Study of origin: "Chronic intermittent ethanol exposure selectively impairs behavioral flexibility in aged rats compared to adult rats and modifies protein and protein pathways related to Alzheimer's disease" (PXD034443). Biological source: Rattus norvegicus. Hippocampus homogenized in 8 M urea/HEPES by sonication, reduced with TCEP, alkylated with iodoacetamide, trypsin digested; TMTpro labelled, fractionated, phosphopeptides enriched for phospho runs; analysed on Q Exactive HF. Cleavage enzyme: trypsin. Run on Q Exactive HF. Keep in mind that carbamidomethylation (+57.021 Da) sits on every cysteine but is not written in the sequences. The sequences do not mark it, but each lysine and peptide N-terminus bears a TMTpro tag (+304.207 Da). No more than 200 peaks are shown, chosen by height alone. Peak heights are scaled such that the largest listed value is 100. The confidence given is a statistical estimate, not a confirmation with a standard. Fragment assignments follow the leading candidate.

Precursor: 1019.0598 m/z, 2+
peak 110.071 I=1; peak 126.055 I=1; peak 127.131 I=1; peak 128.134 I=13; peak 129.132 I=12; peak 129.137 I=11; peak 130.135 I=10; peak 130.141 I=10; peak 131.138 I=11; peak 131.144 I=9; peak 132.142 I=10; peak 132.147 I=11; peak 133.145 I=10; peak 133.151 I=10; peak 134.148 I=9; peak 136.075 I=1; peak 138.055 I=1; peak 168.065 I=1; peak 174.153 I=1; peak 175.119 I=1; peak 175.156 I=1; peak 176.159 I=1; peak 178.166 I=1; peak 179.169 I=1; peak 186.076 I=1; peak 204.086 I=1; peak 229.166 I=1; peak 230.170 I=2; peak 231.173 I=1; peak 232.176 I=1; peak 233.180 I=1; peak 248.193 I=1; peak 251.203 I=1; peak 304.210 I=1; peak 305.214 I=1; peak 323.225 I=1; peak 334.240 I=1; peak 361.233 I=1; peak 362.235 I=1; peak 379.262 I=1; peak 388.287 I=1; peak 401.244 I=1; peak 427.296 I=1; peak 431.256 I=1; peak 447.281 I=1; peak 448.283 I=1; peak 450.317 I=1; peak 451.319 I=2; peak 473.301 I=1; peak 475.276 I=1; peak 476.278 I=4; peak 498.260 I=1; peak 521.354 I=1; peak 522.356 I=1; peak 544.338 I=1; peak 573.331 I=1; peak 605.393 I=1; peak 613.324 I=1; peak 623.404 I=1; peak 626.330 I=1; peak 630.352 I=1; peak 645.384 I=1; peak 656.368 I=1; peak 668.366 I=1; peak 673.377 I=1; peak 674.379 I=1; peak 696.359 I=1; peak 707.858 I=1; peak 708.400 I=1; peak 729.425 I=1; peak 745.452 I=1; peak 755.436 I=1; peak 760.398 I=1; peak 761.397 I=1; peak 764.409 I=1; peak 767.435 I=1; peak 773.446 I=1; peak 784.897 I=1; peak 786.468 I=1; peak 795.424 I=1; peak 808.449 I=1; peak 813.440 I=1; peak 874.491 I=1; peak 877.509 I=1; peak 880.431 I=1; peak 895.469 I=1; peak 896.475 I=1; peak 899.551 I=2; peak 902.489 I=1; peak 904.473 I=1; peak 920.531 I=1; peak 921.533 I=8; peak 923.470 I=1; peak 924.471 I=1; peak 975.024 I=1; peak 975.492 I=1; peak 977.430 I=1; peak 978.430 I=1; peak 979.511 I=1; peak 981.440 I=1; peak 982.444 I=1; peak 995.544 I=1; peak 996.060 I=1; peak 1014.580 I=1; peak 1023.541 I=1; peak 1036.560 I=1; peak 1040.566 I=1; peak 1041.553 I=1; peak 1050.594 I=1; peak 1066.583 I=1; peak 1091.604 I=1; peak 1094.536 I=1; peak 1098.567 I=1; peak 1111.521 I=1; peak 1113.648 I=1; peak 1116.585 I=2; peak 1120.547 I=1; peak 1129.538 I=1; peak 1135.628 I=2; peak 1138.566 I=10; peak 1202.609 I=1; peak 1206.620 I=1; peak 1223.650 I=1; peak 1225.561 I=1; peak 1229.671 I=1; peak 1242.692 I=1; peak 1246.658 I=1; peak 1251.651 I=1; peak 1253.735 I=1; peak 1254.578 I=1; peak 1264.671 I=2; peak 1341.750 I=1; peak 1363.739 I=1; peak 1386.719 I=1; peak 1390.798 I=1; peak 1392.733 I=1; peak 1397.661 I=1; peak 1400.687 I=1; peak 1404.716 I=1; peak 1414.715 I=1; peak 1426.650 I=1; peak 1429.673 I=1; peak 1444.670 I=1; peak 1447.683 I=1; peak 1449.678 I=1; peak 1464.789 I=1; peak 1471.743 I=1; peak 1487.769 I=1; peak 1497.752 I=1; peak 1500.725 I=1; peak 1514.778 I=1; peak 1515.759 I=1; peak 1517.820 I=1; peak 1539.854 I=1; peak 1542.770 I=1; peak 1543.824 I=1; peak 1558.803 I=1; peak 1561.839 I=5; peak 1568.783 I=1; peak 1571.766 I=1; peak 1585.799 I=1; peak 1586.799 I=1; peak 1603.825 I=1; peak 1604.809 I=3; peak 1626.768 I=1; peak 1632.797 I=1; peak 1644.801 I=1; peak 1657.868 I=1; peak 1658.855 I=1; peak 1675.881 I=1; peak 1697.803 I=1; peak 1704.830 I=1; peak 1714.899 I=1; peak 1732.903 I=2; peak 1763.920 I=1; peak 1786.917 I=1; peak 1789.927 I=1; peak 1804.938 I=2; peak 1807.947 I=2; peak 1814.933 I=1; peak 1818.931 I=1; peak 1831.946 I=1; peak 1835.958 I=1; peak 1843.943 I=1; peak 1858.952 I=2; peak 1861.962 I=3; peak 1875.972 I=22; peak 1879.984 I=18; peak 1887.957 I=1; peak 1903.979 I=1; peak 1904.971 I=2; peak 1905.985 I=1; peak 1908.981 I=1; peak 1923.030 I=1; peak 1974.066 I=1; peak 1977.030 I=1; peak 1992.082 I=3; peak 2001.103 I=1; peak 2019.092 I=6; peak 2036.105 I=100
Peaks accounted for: -
Proposed sequence: unassigned
Observed mass: 2036.105 Da